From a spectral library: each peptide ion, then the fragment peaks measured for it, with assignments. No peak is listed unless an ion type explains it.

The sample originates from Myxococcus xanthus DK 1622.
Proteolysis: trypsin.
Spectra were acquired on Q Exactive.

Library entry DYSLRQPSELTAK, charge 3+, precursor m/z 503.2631
129.102:23 [y1-H2O+]
130.086:12 [y1-NH3+]
136.076:37 [imm Y]
147.113:23 [y1+]
197.129:3 [int. LT-H2O]
200.140:3 [y2-H2O+]
201.124:4 [y2-NH3+]
215.139:5 [int. LT]
218.150:15 [y2+]
251.103:100 [a2+]
279.097:7 [b2+]
319.198:10 [y3+]
357.225:4 [int. SLR]
373.208:3 [y7++]
432.280:4 [y4+]
485.286:5 [int. SLRQ]
506.775:4 [y9-NH3++]
515.286:3 [y9++]
571.826:6 [y10++]
606.338:7 [y11-H2O++]
615.346:41 [y11++]
648.351:4 [y6+]
745.409:6 [y7+]
1012.544:5 [y9-NH3+]
Conf.: 0.99

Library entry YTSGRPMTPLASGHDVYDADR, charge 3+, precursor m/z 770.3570
175.119:90 [y1+]
237.123:39 [a2+]
253.092:11 [int. HD]
265.118:9 [b2+]
310.114:8 [int. GHD]
361.183:79 [y3+]
447.710:11 [b8++]
476.209:10 [y4+]
487.229:10 [b9-H2O++]
495.718:74 [y8++]
524.227:21 [y9++]
565.268:11 [b5+]
567.740:31 [y10++]
603.262:10 [y11++]
639.273:46 [y5+]
708.324:27 [y13++]
738.340:56 [y6+]
764.344:20 [prec-H2O+++]
764.685:33 [prec-NH3+++]
777.859:8 [b15-NH3++]
786.369:43 [b15++]
835.894:21 [b16++]
853.367:100 [y7+]
866.412:7 [a8+]
872.893:8 [y16++]
876.397:11 [b8-H2O+]
894.419:43 [b8+]
974.941:8 [b18++]
990.430:20 [y8+]
1047.439:31 [y9+]
1104.546:33 [b10+]
1134.469:36 [y10+]
1158.566:9 [b11-NH3+]
1175.580:30 [b11+]
1205.529:36 [y11+]
1262.606:19 [b12+]
1291.645:11 [a13+]
1319.643:58 [b13+]
Conf.: 0.99

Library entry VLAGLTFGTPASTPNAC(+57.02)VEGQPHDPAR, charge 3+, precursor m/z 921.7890
213.160:35 [b2+]
221.127:4 [int. TF-CO]
226.118:4 [int. QP]
238.119:4 [int. GTP-H2O]
242.150:20 [int. LAG]
249.124:10 [int. TF]
256.128:5 [int. GTP]
272.160:5 [int. GLT]
283.140:4 [int. PNA]
284.194:6 [b3+]
313.225:5 [a4+]
341.218:30 [b4+]
343.208:100 [y3+]
346.678:11 [y6++]
355.232:6 [int. LAGL]
426.307:17 [a5+]
454.302:5 [b5+]
458.236:15 [y4+]
537.341:5 [b6-H2O+]
692.345:61 [y6+]
774.355:32 [y14++]
820.408:4 [y7+]
824.882:6 [y15++]
842.478:4 [b9-H2O+]
868.402:5 [y16++]
877.431:25 [y8+]
943.439:6 [y18-H2O++]
952.439:66 [y18++]
1002.945:4 [y19++]
1006.463:19 [y9+]
1022.462:5 [y20-H2O++]
1031.479:16 [y20++]
1105.005:6 [y21++]
1105.518:13 [y10+]
1155.523:10 [y22++]
1265.573:19 [y11+]
1276.090:4 [y25++]
1336.605:5 [y12+]
1547.696:67 [y14+]
1648.731:6 [y15+]
1735.794:6 [y16+]
1903.870:12 [y18+]
Conf.: 0.99

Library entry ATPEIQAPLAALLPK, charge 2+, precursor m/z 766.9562
129.102:22 [y1-H2O+]
145.097:15 [a2+]
147.113:17 [y1+]
173.092:11 [b2+]
226.155:14 [y2-H2O+]
242.150:18 [a3+]
244.166:100 [y2+]
282.181:9 [int. APL]
313.188:10 [int. IQA]
340.187:63 [int. PEI]
353.218:14 [int. APLA]
357.250:19 [y3+]
381.174:8 [b4-H2O+]
399.187:20 [b4+]
466.304:31 [int. PLAAL]
468.245:34 [int. PEIQ]
470.335:7 [y4+]
494.264:10 [b5-H2O+]
512.276:8 [b5+]
539.283:31 [int. PEIQA]
579.386:34 [int. PLAALL]
680.913:33 [y13++]
693.359:8 [b7-H2O+]
711.366:7 [b7+]
822.545:86 [y8+]
893.584:55 [y9+]
1021.641:46 [y10+]
1134.726:27 [y11+]
1263.770:7 [y12+]
Conf.: 0.99

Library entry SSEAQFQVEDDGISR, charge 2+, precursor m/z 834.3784
120.081:5 [imm F]
147.076:14 [a2+]
157.061:21 [b2-H2O+]
175.071:22 [b2+]
175.119:15 [y1+]
183.077:11 [int. EA-H2O]
199.071:8 [int. SE-H2O]
200.103:23 [int. AQ]
201.087:14 [int. EA]
217.082:7 [int. SE]
262.150:19 [y2+]
276.134:13 [int. QF]
286.103:54 [b3-H2O+]
288.118:9 [int. SEA]
304.113:40 [b3+]
311.135:15 [int. EAQ-H2O]
329.145:10 [int. EAQ]
357.140:18 [b4-H2O+]
375.151:30 [b4+]
432.256:53 [y4+]
485.200:12 [b5-H2O+]
486.184:5 [b5-NH3+]
503.208:14 [b5+]
547.283:28 [y5+]
632.269:5 [b6-H2O+]
633.257:5 [b6-NH3+]
638.301:7 [y11-H2O++]
650.278:11 [b6+]
662.309:34 [y6+]
773.345:6 [y7-H2O+]
791.351:68 [y7+]
890.420:70 [y8+]
1000.468:15 [y9-H2O+]
1001.453:27 [y9-NH3+]
1018.480:57 [y9+]
1165.548:100 [y10+]
1276.584:14 [y11-NH3+]
1293.608:27 [y11+]
1364.647:14 [y12+]
Conf.: 0.99